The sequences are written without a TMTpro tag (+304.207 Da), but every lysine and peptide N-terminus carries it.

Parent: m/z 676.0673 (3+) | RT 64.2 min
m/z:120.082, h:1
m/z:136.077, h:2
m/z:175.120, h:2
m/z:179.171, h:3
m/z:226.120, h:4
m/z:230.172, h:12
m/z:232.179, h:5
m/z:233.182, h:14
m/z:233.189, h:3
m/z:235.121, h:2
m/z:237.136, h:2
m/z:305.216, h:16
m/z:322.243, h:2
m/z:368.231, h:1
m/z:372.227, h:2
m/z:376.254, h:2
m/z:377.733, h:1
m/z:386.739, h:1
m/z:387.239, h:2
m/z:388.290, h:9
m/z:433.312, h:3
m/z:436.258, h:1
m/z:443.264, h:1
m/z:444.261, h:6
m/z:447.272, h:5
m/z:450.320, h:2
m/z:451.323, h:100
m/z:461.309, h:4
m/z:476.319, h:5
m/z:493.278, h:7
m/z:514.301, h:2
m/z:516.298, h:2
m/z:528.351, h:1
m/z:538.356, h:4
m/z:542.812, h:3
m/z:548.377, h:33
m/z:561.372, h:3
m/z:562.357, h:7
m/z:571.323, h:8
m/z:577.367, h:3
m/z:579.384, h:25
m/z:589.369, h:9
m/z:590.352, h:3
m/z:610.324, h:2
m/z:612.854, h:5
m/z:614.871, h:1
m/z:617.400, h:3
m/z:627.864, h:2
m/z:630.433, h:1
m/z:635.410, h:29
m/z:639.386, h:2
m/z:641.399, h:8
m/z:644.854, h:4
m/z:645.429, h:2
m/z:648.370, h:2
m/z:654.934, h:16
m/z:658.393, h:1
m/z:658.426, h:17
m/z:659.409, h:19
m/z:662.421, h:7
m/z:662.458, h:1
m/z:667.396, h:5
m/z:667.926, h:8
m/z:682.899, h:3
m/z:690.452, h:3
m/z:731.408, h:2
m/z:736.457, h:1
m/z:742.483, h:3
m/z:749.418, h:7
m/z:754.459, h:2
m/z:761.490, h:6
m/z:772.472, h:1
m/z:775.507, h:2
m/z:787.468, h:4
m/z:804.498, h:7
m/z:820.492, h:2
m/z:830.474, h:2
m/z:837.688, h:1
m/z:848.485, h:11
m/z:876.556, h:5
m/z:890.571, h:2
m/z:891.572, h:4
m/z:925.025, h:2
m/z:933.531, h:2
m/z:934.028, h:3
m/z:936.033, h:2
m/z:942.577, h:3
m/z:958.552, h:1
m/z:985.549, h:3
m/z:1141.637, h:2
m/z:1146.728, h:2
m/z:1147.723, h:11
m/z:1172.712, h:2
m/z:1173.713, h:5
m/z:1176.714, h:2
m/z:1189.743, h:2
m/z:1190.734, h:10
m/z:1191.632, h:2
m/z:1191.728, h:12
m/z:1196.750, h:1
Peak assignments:
305.216  cleaved tag
376.254  b1
377.733  y4-H2O^2
386.739  y4^2
433.312  y1-H2O
451.323  y1
493.278  b7^2
538.356  y2
542.812  b8^2
571.323  b9^2
617.400  y3-H2O
627.864  b10^2
635.410  y3
639.386  y9^2
648.370  b4
731.408  b5-H2O
749.418  b5
754.459  y4-H2O
772.472  y4
820.492  a6
830.474  b6-H2O
848.485  b6
942.577  y6
985.549  b7
1141.637  b9
Top candidate: ANGTTVHVGIHPSK (prob. 0.99)
PTMs: only the fixed ones; Monoisotopic mass: 2025.1617 Da; Error: +9.1 ppm; Matched intensity: 37%; Bond coverage: 11 of 13; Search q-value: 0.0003; Order taken from the database: N2-T4

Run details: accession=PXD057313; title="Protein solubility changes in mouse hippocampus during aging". The material is from Mus musculus. Recorded for this sample: run type: fraction series; material: hippocampus; fraction: 1. Protein cleavage by trypsin. Spectra from Orbitrap Exploris 480, fragmentation method HCD.